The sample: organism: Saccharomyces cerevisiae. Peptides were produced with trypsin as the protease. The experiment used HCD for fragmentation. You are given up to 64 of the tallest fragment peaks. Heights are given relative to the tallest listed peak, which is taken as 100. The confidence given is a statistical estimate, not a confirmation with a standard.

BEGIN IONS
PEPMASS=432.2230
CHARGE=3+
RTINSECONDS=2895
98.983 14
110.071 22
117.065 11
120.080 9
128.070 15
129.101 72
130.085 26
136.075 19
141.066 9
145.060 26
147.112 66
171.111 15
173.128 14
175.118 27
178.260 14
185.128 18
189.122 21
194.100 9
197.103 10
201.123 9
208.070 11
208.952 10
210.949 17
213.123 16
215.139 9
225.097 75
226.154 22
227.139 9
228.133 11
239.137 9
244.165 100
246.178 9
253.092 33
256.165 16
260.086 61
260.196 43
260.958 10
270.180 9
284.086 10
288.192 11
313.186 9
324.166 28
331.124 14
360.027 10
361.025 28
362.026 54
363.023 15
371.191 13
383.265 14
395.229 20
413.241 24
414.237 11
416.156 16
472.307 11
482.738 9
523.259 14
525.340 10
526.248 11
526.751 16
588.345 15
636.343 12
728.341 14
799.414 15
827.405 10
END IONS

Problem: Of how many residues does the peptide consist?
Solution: Residues: 11.

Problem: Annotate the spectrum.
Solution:
y2 244.165
b2 225.097
y1-H2O 129.101
y1 147.112
b3 324.166
y1-NH3 130.085
immonium H 110.071
y2-H2O 226.154
immonium Y 136.075
internal-YHD 416.156
b7 799.414
b5 523.259
b6 636.343
b9^2 526.248
a2 197.103
y2-NH3 227.139
internal-AQL 313.186

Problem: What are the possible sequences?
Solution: SHVAQLYHDPK, probability 0.99

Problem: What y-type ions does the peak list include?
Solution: y1 and y2.